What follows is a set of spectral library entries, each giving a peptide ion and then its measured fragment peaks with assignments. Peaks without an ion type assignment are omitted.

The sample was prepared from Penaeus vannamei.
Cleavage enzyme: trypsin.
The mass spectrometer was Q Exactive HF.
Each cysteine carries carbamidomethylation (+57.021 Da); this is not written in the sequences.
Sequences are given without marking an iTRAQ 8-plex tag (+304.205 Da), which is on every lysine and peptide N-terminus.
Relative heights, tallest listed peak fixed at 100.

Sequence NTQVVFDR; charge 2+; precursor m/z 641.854
112.087 -> 9 imm R-17
158.092 -> 8 y1-17
175.119 -> 100 y1
273.117 -> 9 y2-17
290.145 -> 5 y2
419.248 -> 20 b1
502.287 -> 8 b2-18
520.299 -> 11 b2
536.283 -> 9 y4
632.847 -> 13 precursor-18(2+)
633.352 -> 16 precursor-17(2+)
635.345 -> 7 y5
648.352 -> 13 b3
747.422 -> 15 b4
763.405 -> 6 y6
846.485 -> 7 b5
864.457 -> 12 y7
1108.589 -> 9 b7
Confidence in the match: very strong, 99%

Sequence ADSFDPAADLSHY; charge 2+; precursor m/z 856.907
110.071 -> 100 imm H
136.076 -> 20 imm Y
169.096 -> 6 internal PA
197.104 -> 7 internal SH-28
201.122 -> 4 internal LS
225.098 -> 32 internal SH
240.132 -> 4 internal PAA
301.129 -> 12 y2-18
305.208 -> 10 cleaved tag
319.139 -> 58 y2
338.179 -> 5 internal LSH
355.160 -> 21 internal DPAA
376.246 -> 24 b1
388.159 -> 4 y3-18
406.170 -> 23 y3
491.274 -> 41 b2
519.257 -> 9 y4
578.306 -> 10 b3
634.276 -> 5 y5
697.376 -> 4 a4
707.364 -> 5 b4-18
725.372 -> 10 b4
822.387 -> 5 b5-18
840.401 -> 94 b5
873.411 -> 19 y8
1008.477 -> 7 b7
1079.517 -> 4 b8
1194.553 -> 21 b9
1307.619 -> 6 b10
1376.632 -> 5 b11-18
1394.650 -> 6 b11
Confidence in the match: very strong, 99%

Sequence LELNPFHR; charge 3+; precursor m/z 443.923
102.055 -> 21 imm E
110.072 -> 28 imm H
175.120 -> 40 y1
278.653 -> 34 y4(2+)
295.150 -> 10 y2-17
312.178 -> 28 y2
357.176 -> 41 internal ELN
390.301 -> 9 a1
418.294 -> 66 b1
459.246 -> 26 y3
519.342 -> 13 a2
539.269 -> 8 y4-17
547.337 -> 100 b2
556.298 -> 98 y4
660.423 -> 19 b3
670.343 -> 20 y5
774.464 -> 11 b4
783.426 -> 8 y6
Confidence in the match: very strong, 99%